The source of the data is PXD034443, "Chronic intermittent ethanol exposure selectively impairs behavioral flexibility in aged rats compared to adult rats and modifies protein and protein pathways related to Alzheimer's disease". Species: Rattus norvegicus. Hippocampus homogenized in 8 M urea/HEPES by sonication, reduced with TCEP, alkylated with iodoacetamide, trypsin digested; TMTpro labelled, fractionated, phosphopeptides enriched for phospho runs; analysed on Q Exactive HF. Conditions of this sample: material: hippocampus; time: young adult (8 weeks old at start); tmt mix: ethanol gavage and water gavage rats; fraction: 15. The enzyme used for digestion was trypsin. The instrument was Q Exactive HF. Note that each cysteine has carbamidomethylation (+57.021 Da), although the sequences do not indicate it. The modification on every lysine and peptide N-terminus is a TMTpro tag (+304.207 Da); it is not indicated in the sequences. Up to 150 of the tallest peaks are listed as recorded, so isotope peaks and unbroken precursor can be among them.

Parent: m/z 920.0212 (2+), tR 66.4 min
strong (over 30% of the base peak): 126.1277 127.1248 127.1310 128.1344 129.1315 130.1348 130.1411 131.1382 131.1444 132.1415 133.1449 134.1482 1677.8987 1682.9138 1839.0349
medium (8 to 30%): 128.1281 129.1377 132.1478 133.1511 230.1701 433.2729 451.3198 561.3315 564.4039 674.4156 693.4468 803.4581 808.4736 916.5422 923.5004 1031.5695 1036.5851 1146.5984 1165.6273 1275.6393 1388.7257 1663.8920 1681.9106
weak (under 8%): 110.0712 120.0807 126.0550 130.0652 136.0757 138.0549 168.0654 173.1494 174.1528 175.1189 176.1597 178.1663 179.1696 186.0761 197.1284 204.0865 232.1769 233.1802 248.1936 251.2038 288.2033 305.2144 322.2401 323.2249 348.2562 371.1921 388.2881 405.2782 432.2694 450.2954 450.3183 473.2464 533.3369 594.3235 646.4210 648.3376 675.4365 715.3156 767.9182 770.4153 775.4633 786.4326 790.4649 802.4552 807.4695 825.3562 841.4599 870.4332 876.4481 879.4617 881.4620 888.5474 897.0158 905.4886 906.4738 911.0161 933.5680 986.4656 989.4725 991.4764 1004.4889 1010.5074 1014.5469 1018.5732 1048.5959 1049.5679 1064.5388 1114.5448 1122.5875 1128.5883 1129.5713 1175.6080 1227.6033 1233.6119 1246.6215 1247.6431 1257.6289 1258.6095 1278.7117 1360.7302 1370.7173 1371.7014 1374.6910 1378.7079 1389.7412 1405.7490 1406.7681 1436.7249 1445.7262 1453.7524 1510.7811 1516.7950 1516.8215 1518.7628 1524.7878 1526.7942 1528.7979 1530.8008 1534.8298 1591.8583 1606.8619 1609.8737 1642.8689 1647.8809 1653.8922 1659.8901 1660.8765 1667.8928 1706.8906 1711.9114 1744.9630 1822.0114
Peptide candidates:
1. QQLELDDELK (prob. 99%)
Theoretical neutral mass: 1838.0282 Da
Explained intensity: 80%
Cleavages seen: 9 of 9
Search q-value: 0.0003
Species: Rattus norvegicus
Neutral mass: 1838.028 Da
Marked peaks: reporter = 126.13, reporter = 127.12, reporter = 127.13, reporter = 128.13, reporter = 128.13, reporter = 129.13, reporter = 129.14, reporter = 130.13, reporter = 130.14, reporter = 131.14, reporter = 131.14, reporter = 132.14, reporter = 132.15, reporter = 133.14, reporter = 133.15, reporter = 134.15, intact tag = 305.21, int(QLE) = 371.19, a1 = 405.28, b1 = 433.27, y1 = 451.32, a2 = 533.34, b2 = 561.33, y2 = 564.40, a3 = 646.42, b3 = 674.42, y3-H2O = 675.44, y3 = 693.45, a4 = 775.46, b4-NH3 = 786.43, y4-H2O = 790.46, b4 = 803.46, y4 = 808.47, a5 = 888.55, y5-H2O = 905.49, y5-NH3 = 906.47, precursor-H2O(2+) = 911.02, b5 = 916.54, y5 = 923.50, b6-NH3 = 1014.55, y6-H2O = 1018.57, b6 = 1031.57, y6 = 1036.59, b7-H2O = 1128.59, b7-NH3 = 1129.57, b7 = 1146.60, y7 = 1165.63, a8 = 1247.64, b8-H2O = 1257.63, b8-NH3 = 1258.61, b8 = 1275.64, y8 = 1278.71, a9 = 1360.73, b9-H2O = 1370.72, b9-NH3 = 1371.70, b9 = 1388.73, y9 = 1406.77, precursor = 1839.03